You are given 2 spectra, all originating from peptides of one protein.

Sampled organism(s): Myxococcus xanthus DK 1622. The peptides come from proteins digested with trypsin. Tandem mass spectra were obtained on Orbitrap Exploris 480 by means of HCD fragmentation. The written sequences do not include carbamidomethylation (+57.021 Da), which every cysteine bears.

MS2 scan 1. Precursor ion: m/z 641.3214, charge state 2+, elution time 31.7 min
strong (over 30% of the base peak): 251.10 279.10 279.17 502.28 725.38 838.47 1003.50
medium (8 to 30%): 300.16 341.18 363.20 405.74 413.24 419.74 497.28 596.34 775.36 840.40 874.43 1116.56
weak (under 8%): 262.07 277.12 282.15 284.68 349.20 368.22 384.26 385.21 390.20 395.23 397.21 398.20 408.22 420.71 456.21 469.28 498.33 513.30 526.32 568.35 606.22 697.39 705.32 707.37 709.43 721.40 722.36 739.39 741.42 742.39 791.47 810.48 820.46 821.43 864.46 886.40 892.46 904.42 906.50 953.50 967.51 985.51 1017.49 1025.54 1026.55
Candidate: YDPDKGVVELF
Confidence: very high, 99%
Also possible: -
What each peak is: 279.10 (b2); 279.17 (y2); 251.10 (a2); 502.28 (y9²⁺); 596.34 (internal-PDKGVV); 775.36 (b7); 874.43 (b8); 341.18 (internal-PDK); 1116.56 (b10); 497.28 (internal-PDKGV); 385.21 (internal-GVVE); 906.50 (y8); 791.47 (y7); 390.20 (y3-H2O); 408.22 (y3); 384.26 (internal-KGVV); 456.21 (internal-DPDK); 398.20 (internal-PDKG)

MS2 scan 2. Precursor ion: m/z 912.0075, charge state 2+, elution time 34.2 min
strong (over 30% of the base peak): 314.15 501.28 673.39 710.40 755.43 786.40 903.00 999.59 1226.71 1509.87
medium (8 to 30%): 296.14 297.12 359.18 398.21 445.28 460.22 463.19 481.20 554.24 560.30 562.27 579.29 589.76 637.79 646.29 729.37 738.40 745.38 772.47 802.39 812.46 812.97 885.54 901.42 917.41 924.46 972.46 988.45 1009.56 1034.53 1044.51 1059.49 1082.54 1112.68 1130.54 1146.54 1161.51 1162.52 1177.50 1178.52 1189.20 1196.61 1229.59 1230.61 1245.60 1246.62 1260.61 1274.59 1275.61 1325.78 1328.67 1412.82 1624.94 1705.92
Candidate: QANPSVNLNLVLDQVAK
Confidence: very high, 99%
Also possible: -
What each peak is: 1509.87 (y14); 1226.71 (y11); 903.00 (p-H2O²⁺); 755.43 (y14²⁺); 314.15 (b3); 999.59 (y9); 673.39 (y6); 1325.78 (y12); 1112.68 (y10); 772.47 (y7); 560.30 (y5); 296.14 (b3-H2O); 297.12 (b3-NH3); 812.46 (y15²⁺); 885.54 (y8); 445.28 (y4); 1412.82 (y13); 481.20 (b5-NH3); 1034.53 (b10-NH3); 579.29 (b6-H2O); 398.21 (internal-NPSV)

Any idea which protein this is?
Transcription termination/antitermination protein NusA (nusA, Q1DAM8).

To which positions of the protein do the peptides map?
QANPSVNLNLVLDQVAK (5-21), YDPDKGVVELF (56-66).

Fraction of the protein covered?
Of 566 residues, they cover 28 (5%).